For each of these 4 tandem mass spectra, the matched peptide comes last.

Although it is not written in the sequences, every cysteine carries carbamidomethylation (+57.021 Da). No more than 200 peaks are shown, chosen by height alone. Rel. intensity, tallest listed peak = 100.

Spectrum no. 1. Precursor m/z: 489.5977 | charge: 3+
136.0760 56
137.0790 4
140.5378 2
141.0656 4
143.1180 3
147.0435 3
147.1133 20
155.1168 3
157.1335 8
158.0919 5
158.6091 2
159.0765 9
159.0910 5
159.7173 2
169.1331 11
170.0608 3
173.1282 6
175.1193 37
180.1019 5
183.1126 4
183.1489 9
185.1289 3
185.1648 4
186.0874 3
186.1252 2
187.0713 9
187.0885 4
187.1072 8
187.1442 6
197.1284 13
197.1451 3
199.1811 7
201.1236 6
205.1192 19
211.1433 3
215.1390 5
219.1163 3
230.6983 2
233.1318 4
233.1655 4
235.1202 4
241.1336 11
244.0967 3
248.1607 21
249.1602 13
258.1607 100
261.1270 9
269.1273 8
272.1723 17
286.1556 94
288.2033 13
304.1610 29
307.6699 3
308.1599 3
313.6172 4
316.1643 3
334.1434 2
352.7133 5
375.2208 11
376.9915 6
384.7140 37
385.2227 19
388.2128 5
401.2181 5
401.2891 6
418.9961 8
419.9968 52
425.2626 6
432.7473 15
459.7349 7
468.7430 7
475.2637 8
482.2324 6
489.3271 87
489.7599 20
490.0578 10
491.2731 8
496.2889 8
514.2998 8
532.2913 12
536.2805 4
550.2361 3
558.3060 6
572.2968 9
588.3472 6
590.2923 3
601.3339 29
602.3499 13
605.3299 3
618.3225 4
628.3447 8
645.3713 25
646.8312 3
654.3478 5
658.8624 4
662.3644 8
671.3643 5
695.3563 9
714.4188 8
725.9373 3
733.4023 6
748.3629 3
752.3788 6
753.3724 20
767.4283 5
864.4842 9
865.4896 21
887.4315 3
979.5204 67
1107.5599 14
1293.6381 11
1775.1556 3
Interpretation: TGREAVMFSSILR
Assignment confidence: fairly high
Chemical formula: C63H107N19O19S | Calculated mass: 1465.7711 Da | Precursor mass error: +0.1 ppm
Assigned peaks: b(2)-H2O (141.0656), b(3)++ (158.0919), b(2) (159.0765), y(1) (175.1193), y(2) (288.2033), b(6)++ (307.6699), y(6)-H2O++ (352.7133), y(3) (401.2891), b(11)++ (590.2923), b(12)++ (646.8312)

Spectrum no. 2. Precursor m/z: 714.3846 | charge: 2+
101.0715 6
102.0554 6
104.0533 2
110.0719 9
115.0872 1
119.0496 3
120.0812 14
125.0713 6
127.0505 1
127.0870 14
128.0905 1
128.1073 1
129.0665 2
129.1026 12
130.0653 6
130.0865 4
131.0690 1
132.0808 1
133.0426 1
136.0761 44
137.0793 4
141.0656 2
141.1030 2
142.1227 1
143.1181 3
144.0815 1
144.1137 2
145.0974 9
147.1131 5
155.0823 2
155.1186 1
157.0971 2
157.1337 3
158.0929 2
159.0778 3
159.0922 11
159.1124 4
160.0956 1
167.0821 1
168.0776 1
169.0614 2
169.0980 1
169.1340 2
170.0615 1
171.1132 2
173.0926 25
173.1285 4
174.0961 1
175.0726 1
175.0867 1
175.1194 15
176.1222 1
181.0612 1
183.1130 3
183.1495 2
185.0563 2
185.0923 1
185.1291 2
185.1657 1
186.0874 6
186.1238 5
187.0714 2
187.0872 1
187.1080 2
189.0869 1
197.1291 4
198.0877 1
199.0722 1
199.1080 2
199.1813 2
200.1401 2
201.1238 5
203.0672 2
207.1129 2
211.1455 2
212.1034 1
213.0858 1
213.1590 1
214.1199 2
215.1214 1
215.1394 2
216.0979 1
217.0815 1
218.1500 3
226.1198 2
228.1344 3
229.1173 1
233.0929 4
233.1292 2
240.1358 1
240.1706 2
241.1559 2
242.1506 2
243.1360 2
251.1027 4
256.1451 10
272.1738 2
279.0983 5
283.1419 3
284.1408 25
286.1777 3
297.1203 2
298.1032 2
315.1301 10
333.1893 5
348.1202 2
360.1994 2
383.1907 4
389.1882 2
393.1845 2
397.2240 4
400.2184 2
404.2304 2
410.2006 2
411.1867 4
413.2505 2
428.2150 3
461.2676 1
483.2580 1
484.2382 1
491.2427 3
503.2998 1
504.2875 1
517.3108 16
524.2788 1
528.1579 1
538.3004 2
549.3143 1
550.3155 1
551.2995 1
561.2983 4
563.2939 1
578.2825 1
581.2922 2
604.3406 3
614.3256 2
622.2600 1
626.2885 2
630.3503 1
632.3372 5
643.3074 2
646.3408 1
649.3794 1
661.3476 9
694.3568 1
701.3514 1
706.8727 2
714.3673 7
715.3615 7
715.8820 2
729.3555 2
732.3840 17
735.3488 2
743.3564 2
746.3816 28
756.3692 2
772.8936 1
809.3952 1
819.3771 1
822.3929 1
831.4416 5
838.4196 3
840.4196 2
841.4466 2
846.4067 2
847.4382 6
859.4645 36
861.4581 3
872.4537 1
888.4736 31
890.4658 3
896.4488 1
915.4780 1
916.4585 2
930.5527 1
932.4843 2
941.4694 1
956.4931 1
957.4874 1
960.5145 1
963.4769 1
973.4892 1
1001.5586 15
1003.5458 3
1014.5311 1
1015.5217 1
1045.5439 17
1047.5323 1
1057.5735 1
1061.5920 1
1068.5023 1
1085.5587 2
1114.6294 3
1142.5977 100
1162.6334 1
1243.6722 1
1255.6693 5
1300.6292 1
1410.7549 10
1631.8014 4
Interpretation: TALPWINDGALTR
Assignment confidence: high
Chemical formula: C64H102N18O19 | Calculated mass: 1426.7569 Da | Precursor mass error: -1.6 ppm
Assigned peaks: a(2) (145.0974), b(2)-H2O (155.0823), y(1)-NH3 (158.0929), imm W (159.0922), imm W 13C (160.0956), b(2) (173.0926), b(2) 13C (174.0961), y(1) (175.1194), y(1) 13C (176.1222), int. GAL (242.1506), b(3) (286.1777), int. LPW (397.2240), y(5) (517.3108), b(5)-H2O (551.2995), y(10)-NH3++ (563.2939), y(6)-H2O (614.3256), y(6) (632.3372), y(7)-NH3 (729.3555), y(7) (746.3816), y(8)-H2O (841.4466), y(8) (859.4645), y(9) (1045.5439), y(10) (1142.5977)

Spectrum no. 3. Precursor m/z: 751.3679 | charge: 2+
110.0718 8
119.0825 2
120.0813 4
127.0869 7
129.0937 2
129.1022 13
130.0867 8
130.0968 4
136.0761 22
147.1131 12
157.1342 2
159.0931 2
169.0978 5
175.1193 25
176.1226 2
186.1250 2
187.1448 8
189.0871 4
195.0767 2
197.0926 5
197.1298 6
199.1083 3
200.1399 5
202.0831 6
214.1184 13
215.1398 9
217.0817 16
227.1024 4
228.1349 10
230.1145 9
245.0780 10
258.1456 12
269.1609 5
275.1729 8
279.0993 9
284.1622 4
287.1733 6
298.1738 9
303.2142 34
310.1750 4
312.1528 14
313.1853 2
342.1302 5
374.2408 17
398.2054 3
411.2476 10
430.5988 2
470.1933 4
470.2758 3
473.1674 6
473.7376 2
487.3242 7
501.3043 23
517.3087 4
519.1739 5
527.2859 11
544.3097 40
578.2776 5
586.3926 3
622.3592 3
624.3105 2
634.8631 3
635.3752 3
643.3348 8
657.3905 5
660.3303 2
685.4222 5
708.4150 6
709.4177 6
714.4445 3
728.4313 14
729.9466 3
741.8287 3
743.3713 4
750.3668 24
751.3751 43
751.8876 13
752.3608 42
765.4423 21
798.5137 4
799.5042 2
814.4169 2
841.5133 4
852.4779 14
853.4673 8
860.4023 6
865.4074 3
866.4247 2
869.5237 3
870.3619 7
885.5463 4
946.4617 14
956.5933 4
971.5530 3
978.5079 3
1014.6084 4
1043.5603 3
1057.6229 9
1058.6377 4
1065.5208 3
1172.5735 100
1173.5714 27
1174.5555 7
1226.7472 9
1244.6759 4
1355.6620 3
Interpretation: DTIPEDQWVDKR
Assignment confidence: high
Chemical formula: C65H100N18O23 | Calculated mass: 1500.7209 Da | Precursor mass error: +0.2 ppm
Assigned peaks: imm W (159.0931), y(1) (175.1193), y(1) 13C (176.1226), a(2) (189.0871), b(2) (217.0817), y(2) (303.2142), b(3)-H2O (312.1528), int. PED (342.1302), y(7)++ (473.7376), y(4) (517.3087), y(9)-NH3++ (578.2776), y(10)++ (643.3348), y(6)-NH3 (814.4169), y(7) (946.4617), y(9) (1172.5735), y(9) 13C (1173.5714)

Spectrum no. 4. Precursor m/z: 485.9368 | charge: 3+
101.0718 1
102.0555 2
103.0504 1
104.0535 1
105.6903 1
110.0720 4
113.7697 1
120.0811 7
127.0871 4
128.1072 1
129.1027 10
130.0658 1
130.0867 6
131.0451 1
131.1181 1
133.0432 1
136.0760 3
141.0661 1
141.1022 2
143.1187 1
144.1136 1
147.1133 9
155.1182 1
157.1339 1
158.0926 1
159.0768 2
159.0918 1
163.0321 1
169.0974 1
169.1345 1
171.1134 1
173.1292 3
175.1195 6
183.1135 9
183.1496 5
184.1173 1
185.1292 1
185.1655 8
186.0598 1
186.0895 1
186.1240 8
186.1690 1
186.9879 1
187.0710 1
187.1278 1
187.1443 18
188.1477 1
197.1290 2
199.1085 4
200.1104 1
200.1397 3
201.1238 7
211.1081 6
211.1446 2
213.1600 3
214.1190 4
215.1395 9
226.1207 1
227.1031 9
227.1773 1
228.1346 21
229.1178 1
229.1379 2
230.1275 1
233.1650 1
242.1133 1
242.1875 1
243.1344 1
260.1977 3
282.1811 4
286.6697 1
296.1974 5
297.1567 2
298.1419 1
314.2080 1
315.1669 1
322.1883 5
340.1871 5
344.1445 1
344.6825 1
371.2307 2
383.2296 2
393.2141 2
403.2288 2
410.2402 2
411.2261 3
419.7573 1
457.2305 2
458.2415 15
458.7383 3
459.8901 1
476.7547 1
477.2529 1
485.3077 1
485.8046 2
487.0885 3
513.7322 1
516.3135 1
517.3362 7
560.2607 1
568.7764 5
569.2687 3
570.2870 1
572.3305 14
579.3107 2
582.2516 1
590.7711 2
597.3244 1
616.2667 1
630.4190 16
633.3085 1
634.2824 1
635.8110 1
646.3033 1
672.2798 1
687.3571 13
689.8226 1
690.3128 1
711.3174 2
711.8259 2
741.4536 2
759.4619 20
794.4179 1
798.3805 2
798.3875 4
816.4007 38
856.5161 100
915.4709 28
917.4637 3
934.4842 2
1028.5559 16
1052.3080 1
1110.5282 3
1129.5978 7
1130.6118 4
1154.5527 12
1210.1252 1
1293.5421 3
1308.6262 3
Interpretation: LNVTLVEDLHFR
Assignment confidence: high
Chemical formula: C66H106N18O19 | Calculated mass: 1454.7882 Da | Precursor mass error: +0.3 ppm | From protein: Formimidoylglutamase (hutG, A0A7H8UJ40) | Protein's organism: Enterobacter cloacae
Assigned peaks: imm E (102.0555), imm H (110.0720), imm F (120.0811), y(1)-NH3 (158.0926), y(1) (175.1195), a(2) (200.1397), b(2)-NH3 (211.1081), b(2) (228.1346), b(2) 13C (229.1379), y(3)++ (230.1275), y(4)++ (286.6697), int. VTL-H2O (296.1974), int. NVT-H2O (297.1567), int. VTL (314.2080), int. NVT (315.1669), y(2) (322.1883), int. VED (344.1445), b(4)-H2O (410.2402), b(4)-NH3 (411.2261), int. LVED (457.2305), y(7)++ (458.2415), y(4) (572.3305), y(5) (687.3571), y(6)-H2O (798.3875), y(6) (816.4007), y(7) (915.4709), y(8) (1028.5559), y(9) (1129.5978)

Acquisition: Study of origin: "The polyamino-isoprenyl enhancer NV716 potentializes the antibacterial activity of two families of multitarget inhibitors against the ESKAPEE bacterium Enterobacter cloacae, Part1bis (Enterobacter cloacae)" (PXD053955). Sample origin: Enterobacter cloacae. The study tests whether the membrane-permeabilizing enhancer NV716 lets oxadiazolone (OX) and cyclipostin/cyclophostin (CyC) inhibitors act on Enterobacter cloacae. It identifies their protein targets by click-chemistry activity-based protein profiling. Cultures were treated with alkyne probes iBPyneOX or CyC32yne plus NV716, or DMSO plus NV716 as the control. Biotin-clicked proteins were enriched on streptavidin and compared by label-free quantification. Enzyme used for proteolysis: trypsin. Instrument for these spectra: Q Exactive Plus. The peak lists were processed by MaxQuant, which moves fragments of known charge to their 1+ m/z.